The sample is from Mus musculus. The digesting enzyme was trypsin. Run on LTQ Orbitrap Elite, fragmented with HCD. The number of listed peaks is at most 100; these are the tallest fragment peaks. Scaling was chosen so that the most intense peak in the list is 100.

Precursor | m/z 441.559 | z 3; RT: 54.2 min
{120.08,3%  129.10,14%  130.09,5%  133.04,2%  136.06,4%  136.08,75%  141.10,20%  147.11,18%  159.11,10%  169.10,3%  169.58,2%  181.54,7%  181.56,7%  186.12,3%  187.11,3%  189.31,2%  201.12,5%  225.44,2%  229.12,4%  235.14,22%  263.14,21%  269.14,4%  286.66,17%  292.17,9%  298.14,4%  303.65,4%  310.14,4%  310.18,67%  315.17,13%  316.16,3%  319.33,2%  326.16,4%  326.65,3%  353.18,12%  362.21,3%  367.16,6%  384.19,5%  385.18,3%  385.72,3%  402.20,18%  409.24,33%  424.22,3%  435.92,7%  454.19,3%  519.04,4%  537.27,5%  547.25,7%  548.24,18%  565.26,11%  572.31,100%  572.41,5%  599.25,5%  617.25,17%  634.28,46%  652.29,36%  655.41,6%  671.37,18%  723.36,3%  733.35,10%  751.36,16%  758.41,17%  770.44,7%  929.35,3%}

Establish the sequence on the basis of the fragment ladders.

Since the precursor at m/z 441.559 has charge 3+, its neutral mass is 1321.655 Da.

The y series goes from the C-terminus, and its starting value is water plus a proton (19.018):
y1 147.11: +128.09 = K
y2 310.18: +163.07 = Y
y3 409.24: +99.06 = V
y4 572.31: +163.07 = Y
y5 671.37: +99.06 = V
y6 758.41: +87.04 = S
Gap from the last y ion to MH+: 564.25 = an unresolved gap

From a start of one proton (1.007), the b ions read from the N-terminal end:
b1 186.12: +185.11 = K with the terminal +57.02
b2 315.17: +129.05 = E
b3 402.20: +87.03 = S
b4 565.26: +163.06 = Y
b5 652.29: +87.03 = S
b6 751.36: +99.07 = V

The peptide in the match is [Carbamidomethyl]-KESYSVYVYK, at 1321.655 Da by calculation.

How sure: probable
Lower-ranked matches: K[Carbamidomethyl]ESYSVYVYK - unlikely
Peak identities (first sequence): 129.10: y1-H2O | 130.09: y1-NH3 | 136.08: immonium Y | 147.11: y1 | 159.11: internal-SV-CO | 186.12: b1 | 187.11: internal-SV | 235.14: internal-VY-CO | 263.14: internal-VY | 286.66: y4++ | 292.17: y2-H2O | 298.14: b2-NH3 | 310.18: y2 | 315.17: b2 | 326.65: b5++ | 362.21: internal-VYV | 384.19: b3-H2O | 402.20: b3 | 409.24: y3 | 537.27: a4 | 547.25: b4-H2O | 548.24: b4-NH3 | 565.26: b4 | 572.31: y4 | 634.28: b5-H2O | 652.29: b5 | 671.37: y5 | 723.36: a6 | 733.35: b6-H2O | 751.36: b6 | 758.41: y6